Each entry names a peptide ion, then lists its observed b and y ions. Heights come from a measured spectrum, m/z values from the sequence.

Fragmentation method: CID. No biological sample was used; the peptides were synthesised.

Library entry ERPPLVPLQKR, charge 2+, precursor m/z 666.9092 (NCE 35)
286.151	246	b2
297.174	6	b5^2
303.214	14	y2
321.208	9	y5^2
383.204	7	b3
395.235	9	b7^2
427.285	7	y7^2
431.272	9	y3
475.811	31	y8^2
524.337	162	y9^2
544.357	15	y4
579.853	19	b10^2
593.341	127	b5
602.388	967	y10^2
641.409	142	y5
692.409	95	b6
740.478	48	y6
789.462	11	b7
853.562	19	y7
902.546	22	b8
950.615	40	y8
1030.604	105	b9
1047.667	999	y9
1158.699	331	b10
1203.768	57	y10

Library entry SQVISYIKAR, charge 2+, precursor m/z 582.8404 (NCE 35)
175.119	21	y1
216.098	407	b2
246.156	61	y2
315.166	370	b3
325.703	13	y5^2
369.219	48	y6^2
374.251	122	y3
425.761	89	y7^2
428.250	60	b4
460.266	7	b8^2
475.295	425	y8^2
487.335	157	y4
515.282	30	b5
539.324	327	y9^2
650.398	283	y5
678.346	27	b6
737.430	999	y6
791.430	26	b7
850.515	833	y7
919.525	6	b8
949.583	464	y8
990.562	64	b9
1077.641	1	y9

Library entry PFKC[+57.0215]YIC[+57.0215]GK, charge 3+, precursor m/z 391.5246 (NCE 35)
147.113	30	y1
182.586	5	y3^2
187.115	16	b3^2
204.134	51	y2
239.128	15	y4^2
245.128	66	b2
267.131	78	b4^2
320.660	44	y5^2
348.662	109	b5^2
364.165	600	y3
373.223	92	b3
400.675	26	y6^2
405.204	66	b6^2
464.723	280	y7^2
477.249	384	y4
485.220	23	b7^2
513.730	32	b8^2
533.254	38	b4
538.257	999	y8^2
640.312	178	y5
696.317	27	b5
800.343	211	y6
809.401	31	b6
928.438	1	y7

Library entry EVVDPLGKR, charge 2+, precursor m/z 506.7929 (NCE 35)
175.119	44	y1
229.118	115	b2
237.163	3	y4^2
285.690	467	y5^2
303.214	13	y2
328.187	20	b3
343.203	109	y6^2
360.235	101	y3
392.737	306	y7^2
419.737	3	b8^2
442.272	94	y8^2
443.214	182	b4
473.319	45	y4
540.266	4	b5
570.372	999	y5
653.350	12	b6
685.399	256	y6
710.372	9	b7
784.468	251	y7
838.467	16	b8
883.536	2	y8

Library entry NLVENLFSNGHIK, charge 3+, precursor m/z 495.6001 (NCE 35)
147.113	5	y1
199.132	9	y3^2
227.642	10	y4^2
228.134	139	b2
260.197	6	y2
284.664	6	y5^2
327.203	66	b3
328.180	23	y6^2
397.256	7	y3
401.714	26	y7^2
454.277	12	y4
456.245	10	b4
458.256	50	y8^2
515.277	36	y9^2
568.320	9	y5
579.799	390	y10^2
613.302	12	b11^2
629.333	999	y11^2
655.352	41	y6
683.372	20	b6
685.875	62	y12^2
802.421	18	y7
830.441	2	b7
915.505	2	y8
917.473	1	b8
1029.548	2	y9
1031.516	1	b9
1225.596	1	b11

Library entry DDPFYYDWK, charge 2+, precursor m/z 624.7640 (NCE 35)
231.061	22	b2
306.145	2	y4^2
328.114	10	b3
333.192	47	y2
387.676	1	y5^2
448.219	22	y3
461.211	3	y6^2
475.182	24	b4
509.737	999	y7^2
567.251	21	y8^2
611.282	103	y4
638.246	54	b5
774.346	78	y5
801.309	25	b6
916.336	35	b7
921.414	26	y6
1018.467	113	y7
1102.415	14	b8

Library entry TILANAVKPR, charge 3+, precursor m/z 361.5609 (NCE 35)
175.119	6	y1
215.139	136	b2
250.171	1	y4^2
272.172	2	y2
285.690	2	y5^2
328.223	18	b3
342.711	17	y6^2
378.230	31	y7^2
399.260	1	b4
400.267	3	y3
406.255	1	b8^2
434.772	999	y8^2
454.782	1	b9^2
491.314	28	y9^2
499.335	3	y4
513.303	1	b5
570.372	1	y5
584.340	2	b6
683.409	1	b7
684.415	1	y6
755.452	1	y7

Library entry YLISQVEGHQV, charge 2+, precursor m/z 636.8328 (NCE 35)
246.145	47	y2
277.155	547	b2
285.138	3	y5^2
383.204	71	y3
390.239	204	b3
398.701	18	y7^2
440.225	522	y4
442.217	19	y8^2
477.271	72	b4
498.759	226	y9^2
514.264	22	b9^2
555.301	43	y10^2
569.268	509	y5
578.293	435	b10^2
605.329	192	b5
668.336	404	y6
704.398	222	b6
796.395	153	y7
833.440	330	b7
883.427	999	y8
890.462	41	b8
996.511	608	y9
1027.521	80	b9
1109.595	14	y10
1155.579	8	b10

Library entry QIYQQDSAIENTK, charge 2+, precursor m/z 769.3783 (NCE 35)
242.150	99	b2
248.160	54	y2
338.187	12	y6^2
362.203	257	y3
405.213	146	b3
439.217	3	y8^2
491.246	999	y4
503.246	2	y9^2
533.272	60	b4
567.275	198	y10^2
604.330	487	y5
648.807	508	y11^2
661.330	72	b5
675.367	287	y6
705.349	49	y12^2
762.399	547	y7
776.357	15	b6
863.389	33	b7
877.426	821	y8
934.427	109	b8
1005.485	687	y9
1047.510	254	b9
1133.543	330	y10
1176.553	115	b10
1290.596	49	b11
1296.607	826	y11
1391.644	29	b12
1409.691	11	y12